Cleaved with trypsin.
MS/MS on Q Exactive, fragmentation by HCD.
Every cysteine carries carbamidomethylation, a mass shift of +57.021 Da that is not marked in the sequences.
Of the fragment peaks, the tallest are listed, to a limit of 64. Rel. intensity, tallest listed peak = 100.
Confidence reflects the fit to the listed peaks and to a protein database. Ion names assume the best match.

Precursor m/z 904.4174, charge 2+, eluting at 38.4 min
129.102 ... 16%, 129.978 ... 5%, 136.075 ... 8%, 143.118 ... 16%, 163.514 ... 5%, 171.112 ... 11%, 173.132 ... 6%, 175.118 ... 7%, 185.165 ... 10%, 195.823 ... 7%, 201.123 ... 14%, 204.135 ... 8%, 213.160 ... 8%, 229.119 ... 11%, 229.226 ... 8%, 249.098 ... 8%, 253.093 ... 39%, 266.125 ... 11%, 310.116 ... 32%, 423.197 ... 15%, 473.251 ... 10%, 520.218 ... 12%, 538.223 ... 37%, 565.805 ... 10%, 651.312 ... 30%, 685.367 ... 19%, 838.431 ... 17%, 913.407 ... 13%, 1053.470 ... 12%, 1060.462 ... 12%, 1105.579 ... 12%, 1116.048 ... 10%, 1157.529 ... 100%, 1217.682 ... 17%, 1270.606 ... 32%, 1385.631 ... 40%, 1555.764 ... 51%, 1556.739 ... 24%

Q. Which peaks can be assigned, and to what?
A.
| m/z | ion |
|---|---|
| 175.118 | y1 |
| 913.407 | y8 |
| 1060.462 | y9 |
| 1157.529 | y10 |
| 1270.606 | y11 |
| 1385.631 | y12 |
| 1555.764 | y14 |
| 253.093 | b2 |
| 310.116 | b3 |
| 423.197 | b4 |
| 538.223 | b5 |
| 651.312 | b6 |
| 520.218 | b5-H2O |
| 143.118 | internal GI-CO |
| 171.112 | internal GI |
| 201.123 | internal ID-CO |
| 229.119 | internal ID |
| 136.075 | immonium Y |

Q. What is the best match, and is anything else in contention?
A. DHGIDLPFSAENSYSR, confident

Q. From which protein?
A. Argininosuccinate synthase (argG, B0MCF7, Anaerostipes caccae), residues 164 to 179.

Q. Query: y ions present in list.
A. y1, y8, y9, y10, y11, y12 and y14.

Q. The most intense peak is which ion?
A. Peak m/z 1157.529 -> y10: the last 10 residues (PFSAENSYSR), charge 1+.